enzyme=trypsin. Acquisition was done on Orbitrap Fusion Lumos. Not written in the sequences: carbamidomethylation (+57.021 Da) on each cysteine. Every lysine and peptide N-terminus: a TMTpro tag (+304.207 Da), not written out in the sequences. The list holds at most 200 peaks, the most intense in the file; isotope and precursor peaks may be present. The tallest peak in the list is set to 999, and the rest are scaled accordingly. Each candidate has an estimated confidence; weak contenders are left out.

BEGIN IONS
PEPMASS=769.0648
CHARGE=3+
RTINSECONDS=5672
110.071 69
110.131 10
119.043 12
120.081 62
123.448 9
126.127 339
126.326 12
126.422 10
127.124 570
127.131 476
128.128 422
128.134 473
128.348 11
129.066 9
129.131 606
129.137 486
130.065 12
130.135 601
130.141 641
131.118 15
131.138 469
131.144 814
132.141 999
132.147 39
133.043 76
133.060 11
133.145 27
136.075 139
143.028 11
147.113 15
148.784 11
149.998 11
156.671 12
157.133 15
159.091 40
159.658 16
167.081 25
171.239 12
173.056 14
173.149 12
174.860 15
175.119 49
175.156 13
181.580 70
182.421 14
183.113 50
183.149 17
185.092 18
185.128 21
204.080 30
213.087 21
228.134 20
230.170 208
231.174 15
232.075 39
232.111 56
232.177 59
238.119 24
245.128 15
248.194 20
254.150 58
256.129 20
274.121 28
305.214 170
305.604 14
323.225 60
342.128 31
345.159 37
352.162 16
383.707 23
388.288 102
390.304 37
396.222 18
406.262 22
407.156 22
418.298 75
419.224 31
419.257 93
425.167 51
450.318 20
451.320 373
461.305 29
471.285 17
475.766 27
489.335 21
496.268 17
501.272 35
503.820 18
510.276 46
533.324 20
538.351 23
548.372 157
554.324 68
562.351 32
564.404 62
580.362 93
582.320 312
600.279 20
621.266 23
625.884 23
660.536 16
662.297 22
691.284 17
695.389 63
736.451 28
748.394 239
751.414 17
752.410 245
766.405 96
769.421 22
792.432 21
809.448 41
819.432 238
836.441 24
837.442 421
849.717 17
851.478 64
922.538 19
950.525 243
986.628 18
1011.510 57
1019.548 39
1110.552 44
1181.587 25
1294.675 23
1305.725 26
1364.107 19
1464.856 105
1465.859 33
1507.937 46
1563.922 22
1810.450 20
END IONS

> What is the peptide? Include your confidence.
NYPSALCALCVGDEK
Confidence: high, 99%
Other possibilities: n/a

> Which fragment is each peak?
reporter	126.127
reporter	127.124
reporter	127.131
reporter	128.128
reporter	128.134
reporter	129.131
reporter	129.137
reporter	130.135
reporter	130.141
reporter	131.138
reporter	131.144
reporter	132.141
reporter	132.147
imm. C(cam)	133.043
reporter	133.145
imm. Y	136.075
int. AL-CO	157.133
int. PS-H2O	167.081
int. GD	173.056
int. PS	185.092
int. AL	185.128
int. CA-CO	204.080
int. CA	232.075
int. PSA-H2O	238.119
int. PSA	256.129
int. LC	274.121
intact tag	305.214
int. ALC	345.159
b1	419.257
y1	451.320
a2	554.324
y2-H2O	562.351
y2	580.362
b2	582.320
int. PSALCA	600.279
y3	695.389
b4-H2O	748.394
y4	752.410
b4	766.405
a5	809.448
b5-H2O	819.432
b5	837.442
y5	851.478
b6	950.525
y6	1011.510
b7	1110.552
b8	1181.587
b9	1294.675

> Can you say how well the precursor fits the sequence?
Theory gives m/z 769.0653; the error is then -0.6 ppm.

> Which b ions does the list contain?
b1, b2, b4, b5, b6, b7, b8 and b9.

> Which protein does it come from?
Melanotransferrin (Meltf, Q9R0R1), residues 526 to 540.